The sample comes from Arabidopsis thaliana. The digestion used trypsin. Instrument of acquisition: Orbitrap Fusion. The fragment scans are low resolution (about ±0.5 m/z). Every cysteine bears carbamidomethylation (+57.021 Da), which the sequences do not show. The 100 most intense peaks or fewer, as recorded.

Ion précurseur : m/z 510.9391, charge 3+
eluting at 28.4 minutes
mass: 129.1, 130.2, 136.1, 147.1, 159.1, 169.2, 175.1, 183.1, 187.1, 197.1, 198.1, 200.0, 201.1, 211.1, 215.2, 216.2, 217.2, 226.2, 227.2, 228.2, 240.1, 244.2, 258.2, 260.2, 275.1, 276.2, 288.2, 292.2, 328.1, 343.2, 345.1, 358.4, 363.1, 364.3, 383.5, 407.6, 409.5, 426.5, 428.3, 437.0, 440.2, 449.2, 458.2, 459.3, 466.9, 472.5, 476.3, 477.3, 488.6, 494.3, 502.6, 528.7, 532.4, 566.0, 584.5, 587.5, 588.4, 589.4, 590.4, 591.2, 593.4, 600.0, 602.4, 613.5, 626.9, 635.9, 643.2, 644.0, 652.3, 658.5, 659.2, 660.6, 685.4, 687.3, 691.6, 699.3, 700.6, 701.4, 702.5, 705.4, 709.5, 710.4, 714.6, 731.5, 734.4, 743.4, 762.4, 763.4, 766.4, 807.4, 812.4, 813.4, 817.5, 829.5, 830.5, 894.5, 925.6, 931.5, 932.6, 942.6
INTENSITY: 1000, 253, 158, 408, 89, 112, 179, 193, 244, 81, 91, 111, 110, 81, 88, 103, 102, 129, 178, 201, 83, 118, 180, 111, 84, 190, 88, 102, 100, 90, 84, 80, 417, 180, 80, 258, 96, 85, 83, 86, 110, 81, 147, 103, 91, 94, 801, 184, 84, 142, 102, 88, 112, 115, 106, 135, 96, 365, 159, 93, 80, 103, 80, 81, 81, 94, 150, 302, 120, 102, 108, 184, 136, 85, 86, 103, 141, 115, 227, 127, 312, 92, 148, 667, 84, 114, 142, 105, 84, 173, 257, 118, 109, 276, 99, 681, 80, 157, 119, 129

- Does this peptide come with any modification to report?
  None to report.

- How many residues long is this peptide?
  Its length is 13 residues.

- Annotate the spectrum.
  - y1 +K, 147.1
- y2 +E, 276.2
- y3 +S, 363.1
- y4 +L, 476.3
- y5 +I, 589.4
- y6 +L, 702.5
- y7 +D, 817.5
- y7^2+, 409.5
- y8 +N, 931.5
- y12^2+, 709.5
- b2 +LN, 228.2
- b8, 942.6
- y1-18, 129.1
- y2-18, 258.2
- b2-17, 211.1
- b8-17, 925.6
- y4 M+1, 477.3
- y5 M+1, 590.4
- y8 M+1, 932.6

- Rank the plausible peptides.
  LNEDKNDLILSEK - 99%

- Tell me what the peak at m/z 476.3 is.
  The m/z 476.3 peak is y4, meaning the last 4 residues (LSEK), charge 1+.

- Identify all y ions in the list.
  y1, y2, y3, y4, y5, y6, y7, y8 and y12.

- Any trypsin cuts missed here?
  missed=1; after K5.

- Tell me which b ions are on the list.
  b2 and b8.